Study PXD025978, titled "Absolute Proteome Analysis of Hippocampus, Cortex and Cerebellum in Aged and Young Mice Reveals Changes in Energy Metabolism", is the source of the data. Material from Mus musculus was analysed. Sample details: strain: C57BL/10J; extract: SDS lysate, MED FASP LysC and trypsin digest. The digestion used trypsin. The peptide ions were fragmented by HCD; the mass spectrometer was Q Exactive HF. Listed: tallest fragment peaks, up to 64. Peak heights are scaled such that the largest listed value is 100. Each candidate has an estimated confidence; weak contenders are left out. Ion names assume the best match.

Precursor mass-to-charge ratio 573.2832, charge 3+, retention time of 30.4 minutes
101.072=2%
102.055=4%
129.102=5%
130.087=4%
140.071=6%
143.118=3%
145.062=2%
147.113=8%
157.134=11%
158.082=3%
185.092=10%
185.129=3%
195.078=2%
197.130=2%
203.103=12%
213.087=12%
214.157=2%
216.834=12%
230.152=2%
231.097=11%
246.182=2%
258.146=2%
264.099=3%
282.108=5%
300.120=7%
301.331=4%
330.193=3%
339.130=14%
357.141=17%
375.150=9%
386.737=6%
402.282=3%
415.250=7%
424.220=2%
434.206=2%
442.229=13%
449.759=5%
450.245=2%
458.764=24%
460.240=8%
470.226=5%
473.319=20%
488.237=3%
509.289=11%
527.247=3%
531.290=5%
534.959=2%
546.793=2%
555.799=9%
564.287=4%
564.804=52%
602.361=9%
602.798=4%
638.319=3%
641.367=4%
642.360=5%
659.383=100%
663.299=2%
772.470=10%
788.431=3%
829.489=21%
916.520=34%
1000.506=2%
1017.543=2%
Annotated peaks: y1 = 147.113; y4 = 434.206; y11++ = 602.798; y12++ = 638.319; b2 = 185.129; y1-H2O = 129.102; y1-NH3 = 130.087; a2 = 157.134; Imm-E = 102.055
Peptide call: AIEEAPSVHHVNPSCK (0.90)
Chemical formula: C73H116N22O24S
Calculated mass: 1716.8254 Da
Error: +1.4 ppm
Explained intensity: 8%
Bonds covered: 5 of 15
From protein: Prostaglandin E synthase 2 (Ptges2, Q8BWM0)
Organism: Mus musculus
Neutral mass: 1716.828 Da
Stretches of unproven order: A1-I2, P6-N12, P13-C15